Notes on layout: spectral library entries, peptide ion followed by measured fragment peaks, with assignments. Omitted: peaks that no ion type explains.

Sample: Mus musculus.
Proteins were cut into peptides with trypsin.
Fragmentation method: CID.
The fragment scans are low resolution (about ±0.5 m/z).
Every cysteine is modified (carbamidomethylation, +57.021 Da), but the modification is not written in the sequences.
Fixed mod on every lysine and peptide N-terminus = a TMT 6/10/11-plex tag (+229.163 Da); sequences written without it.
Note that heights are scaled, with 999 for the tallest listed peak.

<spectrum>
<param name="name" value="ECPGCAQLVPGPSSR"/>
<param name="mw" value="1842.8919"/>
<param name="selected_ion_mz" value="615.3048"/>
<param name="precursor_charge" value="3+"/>
<ions>
<pt mz="300.71" intensity="87" ann="y6^2"/>
<pt mz="491.01" intensity="20" ann="a2"/>
<pt mz="516.69" intensity="173" ann="b7^2"/>
<pt mz="519.13" intensity="25" ann="b2"/>
<pt mz="573.25" intensity="999" ann="b8^2"/>
<pt mz="582.17" intensity="178" ann="y6-H2O"/>
<pt mz="583.19" intensity="638" ann="y6-NH3"/>
<pt mz="600.08" intensity="662" ann="y6"/>
<pt mz="601.16" intensity="103" ann="y6 isotope"/>
<pt mz="609.38" intensity="31" ann="p-H2O^3"/>
<pt mz="622.89" intensity="166" ann="b9^2"/>
<pt mz="699.14" intensity="75" ann="y7"/>
<pt mz="700.22" intensity="24" ann="y7 isotope"/>
<pt mz="833.08" intensity="31" ann="b5"/>
<pt mz="1032.09" intensity="31" ann="b7"/>
<pt mz="1244.29" intensity="29" ann="b9"/>
</ions>
</spectrum>
Confidence in the match: almost certain

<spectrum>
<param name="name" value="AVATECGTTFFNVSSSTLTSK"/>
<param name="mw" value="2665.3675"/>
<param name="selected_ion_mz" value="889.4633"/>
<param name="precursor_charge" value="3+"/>
<ions>
<pt mz="376.26" intensity="315" ann="y1"/>
<pt mz="377.20" intensity="34" ann="y1 isotope"/>
<pt mz="463.23" intensity="321" ann="y2"/>
<pt mz="464.23" intensity="73" ann="y2 isotope"/>
<pt mz="564.24" intensity="483" ann="y3"/>
<pt mz="565.23" intensity="128" ann="y3 isotope"/>
<pt mz="625.30" intensity="63" ann="b10-H2O^2"/>
<pt mz="677.24" intensity="130" ann="y4"/>
<pt mz="678.14" intensity="49" ann="y4 isotope"/>
<pt mz="701.16" intensity="31" ann="b5"/>
<pt mz="760.36" intensity="46" ann="y5-H2O"/>
<pt mz="778.18" intensity="121" ann="y5"/>
<pt mz="779.23" intensity="52" ann="y5 isotope"/>
<pt mz="814.60" intensity="999" ann="b13^2"/>
<pt mz="858.08" intensity="182" ann="b14^2"/>
<pt mz="865.38" intensity="95" ann="y6"/>
<pt mz="936.02" intensity="99" ann="b16-H2O^2"/>
<pt mz="986.63" intensity="201" ann="b17-H2O^2"/>
<pt mz="1019.19" intensity="32" ann="b8"/>
<pt mz="1052.45" intensity="85" ann="b18^2"/>
<pt mz="1093.60" intensity="58" ann="b19-H2O^2"/>
<pt mz="1102.87" intensity="719" ann="b19^2"/>
<pt mz="1145.92" intensity="59" ann="b20^2"/>
<pt mz="1267.46" intensity="59" ann="b10"/>
<pt mz="1627.53" intensity="33" ann="b13"/>
</ions>
</spectrum>
Confidence in the match: almost certain

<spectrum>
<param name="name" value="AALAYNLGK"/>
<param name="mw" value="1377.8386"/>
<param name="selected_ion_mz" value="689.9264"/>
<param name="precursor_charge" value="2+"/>
<ions>
<pt mz="301.18" intensity="183" ann="b1"/>
<pt mz="372.29" intensity="402" ann="b2"/>
<pt mz="376.34" intensity="582" ann="y1"/>
<pt mz="433.30" intensity="484" ann="y2"/>
<pt mz="485.29" intensity="545" ann="b3"/>
<pt mz="546.38" intensity="308" ann="y3"/>
<pt mz="556.33" intensity="666" ann="b4"/>
<pt mz="660.33" intensity="459" ann="y4"/>
<pt mz="661.27" intensity="186" ann="y4 isotope"/>
<pt mz="680.67" intensity="999" ann="p-H2O^2"/>
<pt mz="823.26" intensity="741" ann="y5"/>
<pt mz="824.32" intensity="236" ann="y5 isotope"/>
<pt mz="833.32" intensity="216" ann="b6"/>
<pt mz="946.48" intensity="304" ann="b7"/>
<pt mz="1078.62" intensity="309" ann="y8"/>
</ions>
</spectrum>
Confidence in the match: almost certain

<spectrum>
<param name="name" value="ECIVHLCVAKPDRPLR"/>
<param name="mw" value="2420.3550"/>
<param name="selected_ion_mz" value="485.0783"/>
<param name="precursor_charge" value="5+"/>
<ions>
<pt mz="271.29" intensity="196" ann="y4^2"/>
<pt mz="385.23" intensity="52" ann="y3"/>
<pt mz="427.78" intensity="83" ann="y9^3"/>
<pt mz="434.69" intensity="204" ann="b5^2"/>
<pt mz="481.05" intensity="307" ann="y10^3"/>
<pt mz="518.79" intensity="966" ann="y11^3"/>
<pt mz="557.14" intensity="129" ann="b10^3"/>
<pt mz="564.45" intensity="999" ann="y12^3"/>
<pt mz="597.49" intensity="167" ann="y13^3"/>
<pt mz="627.81" intensity="318" ann="b12^3"/>
<pt mz="632.15" intensity="209" ann="b3"/>
<pt mz="633.20" intensity="65" ann="b3 isotope"/>
<pt mz="640.94" intensity="31" ann="y9^2"/>
<pt mz="731.20" intensity="201" ann="b4"/>
<pt mz="777.47" intensity="22" ann="y11^2"/>
</ions>
</spectrum>
Confidence in the match: almost certain